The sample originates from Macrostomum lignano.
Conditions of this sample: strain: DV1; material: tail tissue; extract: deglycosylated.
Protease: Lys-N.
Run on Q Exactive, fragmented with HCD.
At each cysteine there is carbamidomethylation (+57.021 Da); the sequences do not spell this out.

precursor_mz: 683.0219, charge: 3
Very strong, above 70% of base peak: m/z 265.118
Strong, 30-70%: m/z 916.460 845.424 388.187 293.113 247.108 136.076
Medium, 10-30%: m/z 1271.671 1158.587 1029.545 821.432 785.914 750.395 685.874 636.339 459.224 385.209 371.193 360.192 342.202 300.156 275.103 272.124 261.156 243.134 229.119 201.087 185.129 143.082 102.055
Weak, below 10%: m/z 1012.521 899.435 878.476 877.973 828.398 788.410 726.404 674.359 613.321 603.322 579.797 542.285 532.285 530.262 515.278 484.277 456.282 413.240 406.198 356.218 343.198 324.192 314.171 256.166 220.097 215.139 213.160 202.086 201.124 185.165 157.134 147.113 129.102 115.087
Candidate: EYLAAEVLELAGNAARDNK
How sure: near certain, 99%
Mods: none; Monoisotopic mass: 2046.0382 Da; Mass error: +2.8 ppm; Bonds covered: 15 of 18; Observed mass: 2046.044 Da; Peptide ends: one end was not made by the enzyme
Fragment matches:
m/z 147.11: y1 +K
m/z 261.16: y2 +N
m/z 532.29: y4 +RD
m/z 603.32: y5 +A
m/z 674.36: y6 +A
m/z 845.42: y8 +GN
m/z 916.46: y9 +A
m/z 1029.55: y10 +L
m/z 515.28: y10++
m/z 1158.59: y11 +E
m/z 579.80: y11++
m/z 1271.67: y12 +L
m/z 636.34: y12++
m/z 685.87: y13++ +V
m/z 750.40: y14++ +E
m/z 785.91: y15++ +A
m/z 821.43: y16++ +A
m/z 877.97: y17++ +L
m/z 293.11: b2 +EY
m/z 406.20: b3 +L
m/z 129.10: y1-H2O
m/z 828.40: y8-NH3
m/z 899.44: y9-NH3
m/z 1012.52: y10-NH3
m/z 275.10: b2-H2O
m/z 388.19: b3-H2O
m/z 459.22: b4-H2O
m/z 530.26: b5-H2O
m/z 102.06: a1
m/z 265.12: a2
m/z 115.09: AA-CO internal
m/z 143.08: AA internal
m/z 157.13: LA-CO internal
m/z 185.13: LA internal
m/z 185.17: VL-CO internal
m/z 201.09: AE internal
m/z 201.12: EV-CO internal
m/z 213.16: VL internal
m/z 215.14: LE-CO internal
m/z 229.12: EV internal
m/z 243.13: LE internal
m/z 256.17: LAA internal
m/z 272.12: AAE internal
m/z 300.16: AEV internal
m/z 314.17: ELA internal
m/z 324.19: EVL-H2O internal
m/z 342.20: EVL internal
m/z 356.22: LEL internal
m/z 371.19: AAEV internal
m/z 385.21: LAAE internal
m/z 413.24: AEVL internal
m/z 136.08: immonium Y
m/z 878.48: y17++ isotope